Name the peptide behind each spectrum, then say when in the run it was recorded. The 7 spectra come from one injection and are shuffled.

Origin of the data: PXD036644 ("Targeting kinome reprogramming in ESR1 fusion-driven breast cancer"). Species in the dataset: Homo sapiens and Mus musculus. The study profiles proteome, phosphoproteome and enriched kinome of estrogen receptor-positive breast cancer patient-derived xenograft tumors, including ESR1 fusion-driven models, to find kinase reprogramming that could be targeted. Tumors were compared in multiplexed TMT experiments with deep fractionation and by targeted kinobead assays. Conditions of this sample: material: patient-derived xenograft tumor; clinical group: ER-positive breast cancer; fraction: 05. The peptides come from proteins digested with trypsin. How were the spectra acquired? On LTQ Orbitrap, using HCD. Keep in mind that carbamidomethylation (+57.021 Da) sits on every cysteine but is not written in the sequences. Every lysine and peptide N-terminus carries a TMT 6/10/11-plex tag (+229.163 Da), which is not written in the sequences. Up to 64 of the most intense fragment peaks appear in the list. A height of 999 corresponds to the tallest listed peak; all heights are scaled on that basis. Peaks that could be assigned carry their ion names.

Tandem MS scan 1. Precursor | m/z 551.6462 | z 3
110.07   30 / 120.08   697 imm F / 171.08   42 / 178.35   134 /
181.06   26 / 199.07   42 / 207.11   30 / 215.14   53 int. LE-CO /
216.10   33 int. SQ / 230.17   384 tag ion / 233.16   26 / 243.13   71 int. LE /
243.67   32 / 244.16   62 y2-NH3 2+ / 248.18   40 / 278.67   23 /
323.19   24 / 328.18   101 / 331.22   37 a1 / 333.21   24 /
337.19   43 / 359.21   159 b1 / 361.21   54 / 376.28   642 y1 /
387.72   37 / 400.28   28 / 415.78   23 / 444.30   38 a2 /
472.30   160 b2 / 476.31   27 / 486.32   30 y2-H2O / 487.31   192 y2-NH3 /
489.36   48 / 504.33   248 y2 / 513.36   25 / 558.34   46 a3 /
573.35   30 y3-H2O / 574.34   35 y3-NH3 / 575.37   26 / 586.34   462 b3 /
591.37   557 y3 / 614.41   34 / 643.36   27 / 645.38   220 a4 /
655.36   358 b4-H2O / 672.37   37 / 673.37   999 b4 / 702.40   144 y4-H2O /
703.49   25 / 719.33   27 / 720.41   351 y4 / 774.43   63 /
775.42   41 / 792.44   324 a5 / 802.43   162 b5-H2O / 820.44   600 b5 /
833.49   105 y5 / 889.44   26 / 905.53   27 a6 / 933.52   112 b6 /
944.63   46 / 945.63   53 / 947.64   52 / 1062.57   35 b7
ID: ELNSFLESQK
Estimated probability: 99%
RT (min): 67.2

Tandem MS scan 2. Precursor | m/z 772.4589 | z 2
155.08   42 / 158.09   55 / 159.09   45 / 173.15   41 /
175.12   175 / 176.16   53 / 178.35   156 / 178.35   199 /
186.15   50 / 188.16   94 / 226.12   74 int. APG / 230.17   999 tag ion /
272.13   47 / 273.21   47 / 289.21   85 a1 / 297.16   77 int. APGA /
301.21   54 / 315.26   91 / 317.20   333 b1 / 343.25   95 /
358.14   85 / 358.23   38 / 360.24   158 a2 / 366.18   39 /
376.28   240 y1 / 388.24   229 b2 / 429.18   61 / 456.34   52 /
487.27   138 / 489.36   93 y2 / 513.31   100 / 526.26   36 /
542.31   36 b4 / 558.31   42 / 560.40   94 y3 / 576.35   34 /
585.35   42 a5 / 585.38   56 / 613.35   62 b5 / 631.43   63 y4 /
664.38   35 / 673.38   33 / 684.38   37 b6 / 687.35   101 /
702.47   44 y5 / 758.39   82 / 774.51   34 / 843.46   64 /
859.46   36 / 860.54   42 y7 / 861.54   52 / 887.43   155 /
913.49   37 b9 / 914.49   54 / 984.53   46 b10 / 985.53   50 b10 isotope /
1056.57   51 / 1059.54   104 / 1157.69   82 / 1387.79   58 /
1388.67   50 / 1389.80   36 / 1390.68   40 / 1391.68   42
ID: SAPGAASAAAALK
Estimated probability: 99%
RT (min): 48.5

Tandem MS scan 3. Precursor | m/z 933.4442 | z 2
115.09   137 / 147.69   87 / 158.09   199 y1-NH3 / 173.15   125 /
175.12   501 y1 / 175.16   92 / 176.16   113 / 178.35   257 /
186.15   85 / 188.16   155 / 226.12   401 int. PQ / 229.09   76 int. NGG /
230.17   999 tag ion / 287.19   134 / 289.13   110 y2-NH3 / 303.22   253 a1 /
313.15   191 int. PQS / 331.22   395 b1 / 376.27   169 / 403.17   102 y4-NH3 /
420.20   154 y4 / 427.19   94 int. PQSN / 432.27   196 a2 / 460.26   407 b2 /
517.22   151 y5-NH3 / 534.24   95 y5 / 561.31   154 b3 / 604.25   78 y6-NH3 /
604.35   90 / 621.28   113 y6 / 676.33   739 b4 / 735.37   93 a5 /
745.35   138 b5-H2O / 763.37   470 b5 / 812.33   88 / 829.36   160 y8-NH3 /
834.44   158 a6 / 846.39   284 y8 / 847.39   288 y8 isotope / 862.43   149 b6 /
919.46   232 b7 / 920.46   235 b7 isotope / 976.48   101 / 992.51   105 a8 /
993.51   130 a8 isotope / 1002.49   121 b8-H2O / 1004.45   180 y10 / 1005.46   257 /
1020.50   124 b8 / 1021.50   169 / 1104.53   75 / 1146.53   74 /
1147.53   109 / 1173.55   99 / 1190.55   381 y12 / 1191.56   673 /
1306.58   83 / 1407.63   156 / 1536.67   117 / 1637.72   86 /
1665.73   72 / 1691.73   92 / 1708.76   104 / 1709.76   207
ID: TETDSVGTPQSNGGMR
Estimated probability: 99%
RT (min): 30.8

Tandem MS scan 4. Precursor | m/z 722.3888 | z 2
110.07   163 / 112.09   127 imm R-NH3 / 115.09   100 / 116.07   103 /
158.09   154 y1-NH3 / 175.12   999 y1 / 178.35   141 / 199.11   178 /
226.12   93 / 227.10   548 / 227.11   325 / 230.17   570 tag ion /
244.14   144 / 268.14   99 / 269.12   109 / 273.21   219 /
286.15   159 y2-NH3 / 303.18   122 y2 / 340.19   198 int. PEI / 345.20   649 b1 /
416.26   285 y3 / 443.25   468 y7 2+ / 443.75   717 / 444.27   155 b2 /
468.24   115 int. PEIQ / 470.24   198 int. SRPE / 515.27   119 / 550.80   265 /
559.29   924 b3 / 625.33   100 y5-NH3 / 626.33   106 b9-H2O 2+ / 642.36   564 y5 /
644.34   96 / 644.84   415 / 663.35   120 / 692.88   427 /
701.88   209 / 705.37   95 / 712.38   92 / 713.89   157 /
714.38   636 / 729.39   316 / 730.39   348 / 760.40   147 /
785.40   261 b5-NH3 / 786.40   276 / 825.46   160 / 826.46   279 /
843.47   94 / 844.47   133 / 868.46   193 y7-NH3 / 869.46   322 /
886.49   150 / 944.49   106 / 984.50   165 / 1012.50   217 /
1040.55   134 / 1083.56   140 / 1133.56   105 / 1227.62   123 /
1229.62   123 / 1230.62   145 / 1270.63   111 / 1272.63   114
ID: DVDSRPEIQR
Estimated probability: 99%
RT (min): 28.6

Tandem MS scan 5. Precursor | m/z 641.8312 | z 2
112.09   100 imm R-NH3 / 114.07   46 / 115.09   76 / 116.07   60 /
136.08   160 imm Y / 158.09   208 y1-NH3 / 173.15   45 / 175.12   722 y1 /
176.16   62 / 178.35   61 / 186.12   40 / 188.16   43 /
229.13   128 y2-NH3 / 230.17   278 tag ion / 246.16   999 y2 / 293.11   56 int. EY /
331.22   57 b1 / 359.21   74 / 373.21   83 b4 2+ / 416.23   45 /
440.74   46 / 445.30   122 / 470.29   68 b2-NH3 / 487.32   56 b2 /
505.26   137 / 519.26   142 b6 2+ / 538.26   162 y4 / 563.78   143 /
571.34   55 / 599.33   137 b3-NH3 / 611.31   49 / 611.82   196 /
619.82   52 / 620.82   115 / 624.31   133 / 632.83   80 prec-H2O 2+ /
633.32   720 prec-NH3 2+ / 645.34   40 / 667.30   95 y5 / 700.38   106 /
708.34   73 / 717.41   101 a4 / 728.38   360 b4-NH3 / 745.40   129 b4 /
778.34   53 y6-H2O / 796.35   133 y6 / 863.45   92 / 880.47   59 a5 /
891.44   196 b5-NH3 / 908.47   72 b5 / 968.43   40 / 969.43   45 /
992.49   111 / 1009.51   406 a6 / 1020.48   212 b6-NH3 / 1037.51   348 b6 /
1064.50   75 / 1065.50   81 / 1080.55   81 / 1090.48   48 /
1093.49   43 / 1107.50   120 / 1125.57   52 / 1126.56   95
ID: TREEYEAR
Estimated probability: 99%
RT (min): 22.2

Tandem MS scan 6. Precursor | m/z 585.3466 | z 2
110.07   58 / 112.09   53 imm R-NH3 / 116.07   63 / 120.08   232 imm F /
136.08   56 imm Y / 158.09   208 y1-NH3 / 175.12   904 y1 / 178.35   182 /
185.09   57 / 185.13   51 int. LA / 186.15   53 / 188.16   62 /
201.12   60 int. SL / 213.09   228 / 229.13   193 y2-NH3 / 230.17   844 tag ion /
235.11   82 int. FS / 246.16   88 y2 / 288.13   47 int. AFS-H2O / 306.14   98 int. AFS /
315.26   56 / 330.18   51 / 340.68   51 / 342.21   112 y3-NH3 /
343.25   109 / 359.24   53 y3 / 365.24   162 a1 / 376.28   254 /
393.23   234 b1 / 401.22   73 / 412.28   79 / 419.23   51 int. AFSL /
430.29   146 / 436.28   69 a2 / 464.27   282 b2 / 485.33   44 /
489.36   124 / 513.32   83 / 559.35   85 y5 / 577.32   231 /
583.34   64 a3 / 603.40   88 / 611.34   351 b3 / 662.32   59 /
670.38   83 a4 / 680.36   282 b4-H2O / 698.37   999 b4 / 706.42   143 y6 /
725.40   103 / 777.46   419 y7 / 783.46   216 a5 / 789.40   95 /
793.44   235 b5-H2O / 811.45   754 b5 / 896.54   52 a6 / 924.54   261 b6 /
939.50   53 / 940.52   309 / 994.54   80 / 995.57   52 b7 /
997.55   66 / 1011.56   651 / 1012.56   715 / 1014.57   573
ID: YAFSLLAR
Estimated probability: 99%
RT (min): 74.7

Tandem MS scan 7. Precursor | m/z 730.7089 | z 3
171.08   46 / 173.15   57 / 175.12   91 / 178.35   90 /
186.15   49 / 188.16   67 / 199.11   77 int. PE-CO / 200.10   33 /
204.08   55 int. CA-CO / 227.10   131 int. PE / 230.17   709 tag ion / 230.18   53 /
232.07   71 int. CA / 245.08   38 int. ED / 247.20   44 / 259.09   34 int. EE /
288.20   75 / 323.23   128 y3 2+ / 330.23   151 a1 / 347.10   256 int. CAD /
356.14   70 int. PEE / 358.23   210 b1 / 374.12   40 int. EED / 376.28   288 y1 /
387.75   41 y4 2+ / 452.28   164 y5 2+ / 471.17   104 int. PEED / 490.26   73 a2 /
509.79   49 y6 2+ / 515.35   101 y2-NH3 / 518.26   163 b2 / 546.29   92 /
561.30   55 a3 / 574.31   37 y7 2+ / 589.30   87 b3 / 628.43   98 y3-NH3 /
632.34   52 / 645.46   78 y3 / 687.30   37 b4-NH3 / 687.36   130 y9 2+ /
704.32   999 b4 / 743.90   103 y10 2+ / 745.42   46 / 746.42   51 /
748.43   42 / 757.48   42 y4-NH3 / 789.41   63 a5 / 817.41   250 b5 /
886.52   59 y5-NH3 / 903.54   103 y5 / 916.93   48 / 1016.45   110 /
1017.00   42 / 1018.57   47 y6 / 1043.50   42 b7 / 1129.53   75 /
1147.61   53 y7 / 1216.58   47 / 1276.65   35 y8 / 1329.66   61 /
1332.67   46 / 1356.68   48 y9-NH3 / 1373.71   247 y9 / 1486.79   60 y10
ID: QCADLPEEDEELRK
Estimated probability: 99%
RT (min): 45.0